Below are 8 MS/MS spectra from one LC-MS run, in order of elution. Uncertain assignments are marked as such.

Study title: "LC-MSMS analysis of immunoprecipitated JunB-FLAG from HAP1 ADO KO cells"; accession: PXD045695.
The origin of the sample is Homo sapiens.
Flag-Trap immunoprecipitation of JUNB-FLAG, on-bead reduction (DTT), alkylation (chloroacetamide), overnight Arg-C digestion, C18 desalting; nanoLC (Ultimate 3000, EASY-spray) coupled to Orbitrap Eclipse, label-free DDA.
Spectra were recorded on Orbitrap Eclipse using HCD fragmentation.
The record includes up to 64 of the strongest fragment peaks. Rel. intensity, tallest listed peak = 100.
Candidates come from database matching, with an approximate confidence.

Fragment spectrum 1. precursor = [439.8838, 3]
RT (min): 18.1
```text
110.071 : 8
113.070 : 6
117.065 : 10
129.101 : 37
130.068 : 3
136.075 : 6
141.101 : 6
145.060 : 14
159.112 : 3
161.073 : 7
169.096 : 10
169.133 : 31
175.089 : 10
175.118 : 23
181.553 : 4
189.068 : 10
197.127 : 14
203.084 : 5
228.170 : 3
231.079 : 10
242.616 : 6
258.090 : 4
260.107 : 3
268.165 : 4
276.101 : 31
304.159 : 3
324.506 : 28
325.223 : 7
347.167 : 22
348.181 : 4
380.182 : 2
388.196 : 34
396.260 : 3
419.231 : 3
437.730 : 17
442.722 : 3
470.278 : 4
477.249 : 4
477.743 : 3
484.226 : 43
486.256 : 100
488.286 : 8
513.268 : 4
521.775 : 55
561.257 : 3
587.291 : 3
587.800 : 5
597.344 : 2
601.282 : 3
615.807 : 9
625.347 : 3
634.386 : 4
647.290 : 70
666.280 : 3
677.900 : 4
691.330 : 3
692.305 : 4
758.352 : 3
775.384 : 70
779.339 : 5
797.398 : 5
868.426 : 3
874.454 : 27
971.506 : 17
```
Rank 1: SGMAPVKYHGDR
Assignment confidence: 99%
Other candidates: none close
PTMs: none; Formula: C56H88N18O17S; Theoretical neutral mass: 1316.6296 Da; Protein: DnaJ homolog subfamily C member 10 (DNAJC10, Q8IXB1); Protein positions: 209-220; Residues whose order the peaks leave open: G10-D11
Fragment assignments:
| m/z | ion |
|---|---|
| 110.071 | imm. H |
| 117.065 | a(2) |
| 136.075 | imm. Y |
| 141.101 | internal AP-CO |
| 145.060 | b(2) |
| 161.073 | internal GM-CO |
| 169.096 | internal AP |
| 169.133 | internal PV-CO |
| 175.089 | internal MA-CO |
| 175.118 | y(1) |
| 189.068 | internal GM |
| 197.127 | internal PV |
| 203.084 | internal MA |
| 228.170 | internal VK |
| 242.616 | y(4)++ |
| 258.090 | b(3)-H2O |
| 260.107 | internal GMA |
| 268.165 | internal APV |
| 276.101 | b(3) |
| 325.223 | internal PVK |
| 347.167 | y(3) |
| 388.196 | y(6)++ |
| 396.260 | internal APVK |
| 437.730 | y(7)++ |
| 477.249 | y(8)-H2O++ |
| 477.743 | y(8)-NH3++ |
| 484.226 | y(4) |
| 486.256 | y(8)++ |
| 488.286 | internal PVKY |
| 521.775 | y(9)++ |
| 587.291 | y(10)++ |
| 615.807 | y(11)++ |
| 625.347 | internal PVKYH |
| 647.290 | y(5) |
| 758.352 | y(6)-NH3 |
| 775.384 | y(6) |
| 874.454 | y(7) |
| 971.506 | y(8) |

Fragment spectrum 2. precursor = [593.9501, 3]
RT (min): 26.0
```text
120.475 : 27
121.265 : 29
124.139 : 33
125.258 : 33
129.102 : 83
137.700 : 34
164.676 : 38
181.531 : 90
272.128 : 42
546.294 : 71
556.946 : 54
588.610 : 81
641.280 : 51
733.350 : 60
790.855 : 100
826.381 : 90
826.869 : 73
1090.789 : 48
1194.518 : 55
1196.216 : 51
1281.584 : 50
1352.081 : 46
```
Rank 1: KADALSMDNC[Carbamidomethyl]KELER
Assignment confidence: 90%
Other candidates: none close
PTMs: carbamidomethylation on C10; Formula: C71H122N22O27S2; Theoretical neutral mass: 1778.8291 Da; Protein: DnaJ homolog subfamily B member 14 (DNAJB14, Q8TBM8); Protein positions: 357-371; Residues whose order the peaks leave open: A4-L5, M7-K11, E12-R15
Fragment assignments:
| m/z | ion |
|---|---|
| 546.294 | y(4) |
| 641.280 | y(10)++ |
| 733.350 | y(12)++ |
| 790.855 | y(13)++ |
| 826.381 | y(14)++ |
| 1194.518 | y(9) |

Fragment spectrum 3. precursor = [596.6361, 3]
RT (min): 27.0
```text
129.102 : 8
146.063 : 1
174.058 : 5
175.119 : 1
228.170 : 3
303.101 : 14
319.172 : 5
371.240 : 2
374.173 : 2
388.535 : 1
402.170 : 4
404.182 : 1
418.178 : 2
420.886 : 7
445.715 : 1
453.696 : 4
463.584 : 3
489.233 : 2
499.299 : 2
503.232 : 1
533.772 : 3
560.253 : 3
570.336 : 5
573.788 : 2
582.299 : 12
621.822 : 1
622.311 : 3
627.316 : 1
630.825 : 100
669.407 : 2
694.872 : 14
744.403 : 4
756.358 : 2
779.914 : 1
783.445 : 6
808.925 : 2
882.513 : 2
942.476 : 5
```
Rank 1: GGDPSHFHAVNVAQPVR
Assignment confidence: 90%
Other candidates: none close
PTMs: none; Formula: C78H118N26O23; Theoretical neutral mass: 1786.8863 Da; Protein: Integral membrane protein DGCR2/IDD (DGCR2, P98153); Protein positions: 91-107; Residues whose order the peaks leave open: G1-D3, P4-H8, P15-V16
Fragment assignments:
| m/z | ion |
|---|---|
| 175.119 | y(1) |
| 371.240 | y(3) |
| 418.178 | b(8)++ |
| 453.696 | b(9)++ |
| 499.299 | y(4) |
| 503.232 | b(10)++ |
| 560.253 | b(11)++ |
| 570.336 | y(5) |
| 669.407 | y(6) |
| 779.914 | y(14)++ |
| 783.445 | y(7) |
| 882.513 | y(8) |

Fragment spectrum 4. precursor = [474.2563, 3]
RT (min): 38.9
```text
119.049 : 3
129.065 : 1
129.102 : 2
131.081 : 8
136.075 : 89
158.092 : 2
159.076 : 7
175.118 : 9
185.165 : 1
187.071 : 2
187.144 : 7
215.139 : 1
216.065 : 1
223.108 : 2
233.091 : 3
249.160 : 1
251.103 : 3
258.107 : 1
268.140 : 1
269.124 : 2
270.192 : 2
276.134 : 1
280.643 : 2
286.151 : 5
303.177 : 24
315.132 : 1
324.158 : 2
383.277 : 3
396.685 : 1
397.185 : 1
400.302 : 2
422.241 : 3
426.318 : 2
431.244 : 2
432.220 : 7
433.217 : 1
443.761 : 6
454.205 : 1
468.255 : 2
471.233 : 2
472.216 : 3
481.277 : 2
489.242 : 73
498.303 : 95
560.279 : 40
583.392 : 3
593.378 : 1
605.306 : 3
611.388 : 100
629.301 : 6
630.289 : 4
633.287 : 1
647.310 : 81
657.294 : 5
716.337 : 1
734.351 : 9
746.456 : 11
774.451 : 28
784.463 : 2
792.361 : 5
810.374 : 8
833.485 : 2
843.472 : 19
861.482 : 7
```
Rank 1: RLLDLYSAGEQR
Assignment confidence: 99%
Other candidates: none close
PTMs: none; Formula: C61H101N19O20; Theoretical neutral mass: 1419.7470 Da; Protein: Matrix remodeling-associated protein 8 (MXRA8, Q9BRK3); Protein positions: 87-98; Residues whose order the peaks leave open: R1-L2
Fragment assignments:
| m/z | ion |
|---|---|
| 129.065 | internal AG |
| 131.081 | internal SA-CO |
| 136.075 | imm. Y |
| 158.092 | y(1)-NH3 |
| 159.076 | internal SA |
| 175.118 | y(1) |
| 187.071 | internal GE |
| 223.108 | internal YS-CO |
| 233.091 | internal YS-H2O |
| 251.103 | internal YS |
| 258.107 | internal EQ |
| 270.192 | b(2) |
| 280.643 | y(5)++ |
| 286.151 | y(2)-NH3 |
| 303.177 | y(2) |
| 315.132 | internal GEQ |
| 324.158 | y(6)++ |
| 383.277 | b(3) |
| 396.685 | y(7)-H2O++ |
| 422.241 | b(7)-H2O++ |
| 431.244 | b(7)++ |
| 432.220 | y(3) |
| 468.255 | parent-H2O+++ |
| 471.233 | y(4)-H2O |
| 472.216 | y(4)-NH3 |
| 481.277 | b(4)-NH3 |
| 489.242 | y(4) |
| 498.303 | b(4) |
| 560.279 | y(5) |
| 583.392 | a(5) |
| 593.378 | b(5)-H2O |
| 611.388 | b(5) |
| 629.301 | y(6)-H2O |
| 630.289 | y(6)-NH3 |
| 647.310 | y(6) |
| 746.456 | a(6) |
| 774.451 | b(6) |
| 792.361 | y(7)-H2O |
| 810.374 | y(7) |
| 833.485 | a(7) |
| 843.472 | b(7)-H2O |
| 861.482 | b(7) |

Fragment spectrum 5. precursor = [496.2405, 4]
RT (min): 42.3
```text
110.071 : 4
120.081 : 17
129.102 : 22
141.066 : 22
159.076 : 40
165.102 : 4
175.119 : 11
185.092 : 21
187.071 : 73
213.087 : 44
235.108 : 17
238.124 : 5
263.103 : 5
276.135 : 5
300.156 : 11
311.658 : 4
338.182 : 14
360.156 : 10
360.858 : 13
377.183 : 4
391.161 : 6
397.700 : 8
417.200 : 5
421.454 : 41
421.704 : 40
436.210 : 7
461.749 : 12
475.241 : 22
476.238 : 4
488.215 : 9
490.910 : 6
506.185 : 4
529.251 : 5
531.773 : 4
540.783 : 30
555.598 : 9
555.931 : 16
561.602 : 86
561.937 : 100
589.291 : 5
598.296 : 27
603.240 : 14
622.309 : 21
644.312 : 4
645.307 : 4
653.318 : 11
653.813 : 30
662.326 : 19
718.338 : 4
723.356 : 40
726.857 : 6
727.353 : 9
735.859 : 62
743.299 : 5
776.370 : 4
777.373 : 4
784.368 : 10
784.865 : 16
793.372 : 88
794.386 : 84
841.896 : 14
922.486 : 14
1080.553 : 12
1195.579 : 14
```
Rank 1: GELPDFQDGTKATFHYR
Assignment confidence: 99%
Other candidates: none close
PTMs: none; Formula: C89H128N24O28; Theoretical neutral mass: 1980.9330 Da; Protein: AH receptor-interacting protein (AIP, O00170); Protein positions: 23-39; Residues whose order the peaks leave open: G1-E2, G9-T10
Fragment assignments:
| m/z | ion |
|---|---|
| 110.071 | imm. H |
| 120.081 | imm. F |
| 159.076 | a(2) |
| 175.119 | y(1) |
| 185.092 | internal PD-CO |
| 187.071 | b(2) |
| 213.087 | internal PD |
| 235.108 | internal DF-CO |
| 238.124 | y(3)++ |
| 263.103 | internal DF |
| 276.135 | internal FQ |
| 300.156 | b(3) |
| 311.658 | y(4)++ |
| 338.182 | y(2) |
| 360.156 | internal PDF |
| 360.858 | y(9)+++ |
| 391.161 | internal DFQ |
| 397.700 | y(6)++ |
| 421.454 | y(14)++++ |
| 421.704 | y(14)++++ M+1 |
| 461.749 | y(7)++ |
| 475.241 | y(3) |
| 488.215 | internal PDFQ |
| 490.910 | y(12)+++ |
| 506.185 | internal DFQD |
| 529.251 | y(13)+++ |
| 531.773 | y(9)-H2O++ |
| 540.783 | y(9)++ |
| 561.602 | y(14)+++ |
| 561.937 | y(14)+++ M+1 |
| 589.291 | y(10)-H2O++ |
| 598.296 | y(10)++ |
| 603.240 | internal PDFQD |
| 622.309 | y(4) |
| 653.318 | y(11)-H2O++ |
| 653.813 | y(11)-NH3++ |
| 662.326 | y(11)++ |
| 723.356 | y(5) |
| 726.857 | y(12)-H2O++ |
| 727.353 | y(12)-NH3++ |
| 735.859 | y(12)++ |
| 777.373 | y(6)-NH3 |
| 784.368 | y(13)-H2O++ |
| 784.865 | y(13)-NH3++ |
| 793.372 | y(13)++ |
| 841.896 | y(14)++ |
| 922.486 | y(7) |
| 1080.553 | y(9) |
| 1195.579 | y(10) |

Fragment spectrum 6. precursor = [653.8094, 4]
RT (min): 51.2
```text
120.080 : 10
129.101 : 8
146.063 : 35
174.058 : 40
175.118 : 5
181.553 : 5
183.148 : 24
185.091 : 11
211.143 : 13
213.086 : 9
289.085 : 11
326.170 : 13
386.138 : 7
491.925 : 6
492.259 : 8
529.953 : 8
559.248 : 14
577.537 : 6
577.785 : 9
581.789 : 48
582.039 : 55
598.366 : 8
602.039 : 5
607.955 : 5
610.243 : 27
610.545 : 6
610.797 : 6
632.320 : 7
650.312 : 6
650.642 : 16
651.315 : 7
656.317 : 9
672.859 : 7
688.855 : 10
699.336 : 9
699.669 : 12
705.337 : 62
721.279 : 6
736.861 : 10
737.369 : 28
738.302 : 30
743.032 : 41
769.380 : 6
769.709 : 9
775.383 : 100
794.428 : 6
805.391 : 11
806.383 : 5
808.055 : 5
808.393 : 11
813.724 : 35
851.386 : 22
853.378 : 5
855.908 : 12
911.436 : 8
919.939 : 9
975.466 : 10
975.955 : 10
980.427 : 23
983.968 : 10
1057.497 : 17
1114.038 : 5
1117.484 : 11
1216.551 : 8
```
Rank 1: [Acetyl]-MDPLFQQTHKQVHEIQSC[Carbamidomethyl]MGR
Assignment confidence: 99%
Other candidates: none close
PTMs: acetylation on the N-terminus and carbamidomethylation on C18; Formula: C110H174N34O34S3; Theoretical neutral mass: 2611.2094 Da; Protein: Golgi SNAP receptor complex member 2 (GOSR2, O14653); Protein positions: 1-21; Residues whose order the peaks leave open: K10-Q11, S17-G20
Fragment assignments:
| m/z | ion |
|---|---|
| 120.080 | imm. F |
| 146.063 | a(1) |
| 174.058 | b(1) |
| 175.118 | y(1) |
| 183.148 | internal PL-CO |
| 185.091 | internal DP-CO |
| 211.143 | internal PL |
| 213.086 | internal DP |
| 289.085 | b(2) |
| 326.170 | internal DPL |
| 386.138 | b(3) |
| 559.248 | y(9)++ |
| 581.789 | y(19)++++ |
| 582.039 | y(19)++++ M+1 |
| 610.243 | y(5) |
| 610.545 | y(20)++++ |
| 610.797 | y(20)++++ M+1 |
| 656.317 | y(16)+++ |
| 705.337 | y(17)+++ |
| 721.279 | y(6)-NH3 |
| 736.861 | y(12)++ |
| 738.302 | y(6) |
| 743.032 | y(18)+++ |
| 775.383 | y(19)+++ |
| 805.391 | y(13)++ |
| 808.393 | b(13)-NH3++ |
| 813.724 | y(20)+++ |
| 851.386 | y(7) |
| 855.908 | y(14)++ |
| 911.436 | y(15)-NH3++ |
| 919.939 | y(15)++ |
| 975.466 | y(16)-NH3++ |
| 980.427 | y(8) |
| 983.968 | y(16)++ |
| 1057.497 | y(17)++ |
| 1114.038 | y(18)++ |
| 1117.484 | y(9) |
| 1216.551 | y(10) |

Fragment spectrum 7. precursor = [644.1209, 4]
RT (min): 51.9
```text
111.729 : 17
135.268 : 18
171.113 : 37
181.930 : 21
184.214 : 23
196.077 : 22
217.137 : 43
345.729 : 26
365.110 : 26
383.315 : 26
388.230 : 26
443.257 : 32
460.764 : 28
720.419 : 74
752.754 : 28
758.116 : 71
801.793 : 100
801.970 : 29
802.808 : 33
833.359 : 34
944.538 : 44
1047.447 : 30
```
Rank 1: AVMISAIEKQKLVYILNRDAAAR
Assignment confidence: 60%
Other candidates: none close
Fragment assignments:
| m/z | ion |
|---|---|
| 171.113 | b(2) |
| 388.230 | y(4) |
| 720.419 | y(19)+++ |
| 758.116 | y(20)+++ |
| 801.793 | y(21)+++ |
| 944.538 | y(16)++ |

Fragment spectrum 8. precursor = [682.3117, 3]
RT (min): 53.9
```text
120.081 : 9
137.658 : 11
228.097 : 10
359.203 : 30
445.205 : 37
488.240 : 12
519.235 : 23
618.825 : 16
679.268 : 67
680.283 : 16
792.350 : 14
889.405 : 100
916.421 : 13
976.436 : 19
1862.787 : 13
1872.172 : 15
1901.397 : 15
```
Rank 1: GTSFLNAYTNSPIC[Carbamidomethyl]C[Carbamidomethyl]PSR
Assignment confidence: 90%
Other candidates: none close
PTMs: carbamidomethylation on C14 and carbamidomethylation on C15; Formula: C86H133N25O29S2; Theoretical neutral mass: 2043.9142 Da; Protein: Arylsulfatase K (ARSK, Q6UWY0); Protein positions: 67-84; Residues whose order the peaks leave open: G1-N10, P16-R18
Fragment assignments:
| m/z | ion |
|---|---|
| 120.081 | imm. F |
| 228.097 | b(3)-H2O |
| 359.203 | y(3) |
| 445.205 | y(7)++ |
| 519.235 | y(4) |
| 679.268 | y(5) |
| 792.350 | y(6) |
| 889.405 | y(7) |
| 976.436 | y(8) |